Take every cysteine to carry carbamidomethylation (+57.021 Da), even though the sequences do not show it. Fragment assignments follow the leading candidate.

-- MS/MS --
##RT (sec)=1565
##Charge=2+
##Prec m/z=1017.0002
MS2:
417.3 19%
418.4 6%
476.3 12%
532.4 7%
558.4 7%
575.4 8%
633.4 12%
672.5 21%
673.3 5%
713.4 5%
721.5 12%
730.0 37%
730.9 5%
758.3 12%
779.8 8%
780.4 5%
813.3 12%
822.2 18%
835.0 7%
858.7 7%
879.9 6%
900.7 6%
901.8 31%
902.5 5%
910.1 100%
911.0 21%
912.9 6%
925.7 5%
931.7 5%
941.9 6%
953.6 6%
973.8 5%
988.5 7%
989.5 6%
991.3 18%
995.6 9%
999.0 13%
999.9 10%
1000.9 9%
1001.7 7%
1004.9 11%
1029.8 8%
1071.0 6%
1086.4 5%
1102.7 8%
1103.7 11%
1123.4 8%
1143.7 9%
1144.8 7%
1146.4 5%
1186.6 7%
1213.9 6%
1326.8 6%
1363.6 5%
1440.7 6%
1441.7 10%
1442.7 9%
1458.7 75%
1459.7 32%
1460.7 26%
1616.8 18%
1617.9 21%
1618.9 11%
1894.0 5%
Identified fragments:
  417.3 y4
  758.3 y16^2
  988.5 y20^2
  1616.8 b17
  879.9 b19^2
  1440.7 y15-NH3
  558.4 b6-H2O
  633.4 y6 or b7
  418.4 y4 iso1
  1617.9 b17 iso1
Call: GLCGMGGPRTVVAGSSEAAQK - 0.90
Modifications: only the fixed ones
Elemental formula: C82H141N27O29S2
Calculated mass: 2031.9830 Da
Backbone bonds with an ion: 4 of 20
Taxon: Rattus norvegicus

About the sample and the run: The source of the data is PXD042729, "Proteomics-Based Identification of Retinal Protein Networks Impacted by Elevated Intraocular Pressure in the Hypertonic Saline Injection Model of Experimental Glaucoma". Sample species: Rattus norvegicus. Sample conditions: strain: Brown Norway; material: retina; health: ocular hypertension; treatment: hypertonic saline episcleral vein injection; time: 3 weeks after ocular hypertension. The proteins were cleaved with trypsin. Instrument: LTQ Orbitrap Velos. MS2 resolution: low (0.5 m/z tolerance).